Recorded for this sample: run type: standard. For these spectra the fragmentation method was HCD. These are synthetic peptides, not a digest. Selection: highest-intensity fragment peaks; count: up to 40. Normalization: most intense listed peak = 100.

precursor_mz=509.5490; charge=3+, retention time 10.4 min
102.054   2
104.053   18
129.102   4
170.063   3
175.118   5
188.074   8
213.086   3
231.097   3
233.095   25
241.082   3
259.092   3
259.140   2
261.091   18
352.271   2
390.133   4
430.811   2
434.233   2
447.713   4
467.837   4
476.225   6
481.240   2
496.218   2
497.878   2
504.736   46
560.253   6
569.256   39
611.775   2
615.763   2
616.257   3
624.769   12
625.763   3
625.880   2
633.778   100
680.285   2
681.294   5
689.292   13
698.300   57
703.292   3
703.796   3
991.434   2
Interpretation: MEEEGGGRSC(cam)GTTR (prob. 0.99)
Mods: carbamidomethylation on C10 | Elemental formula: C56H95N21O25S2 | Calculated mass: 1525.6249 Da | Precursor error: +0.2 ppm | Share of listed intensity explained: 88% | Neutral mass: 1525.625 Da
Peak assignments: 633.778 y12²⁺, 698.300 y13²⁺, 504.736 y10²⁺, 569.256 y11²⁺, 233.095 a2, 261.091 b2, 104.053 M immonium, 689.292 y13-H2O²⁺, 624.769 y12-H2O²⁺, 476.225 y9²⁺, 560.253 y11-H2O²⁺, 681.294 y6, 175.118 y1, 447.713 y8²⁺, 390.133 b3, 259.092 internal-EE, 231.097 internal-EE-CO, 241.082 internal-EE-H2O, 102.054 E immonium, 991.434 y10-NH3, 434.233 y4, 496.218 y10-NH3²⁺, 259.140 y2-NH3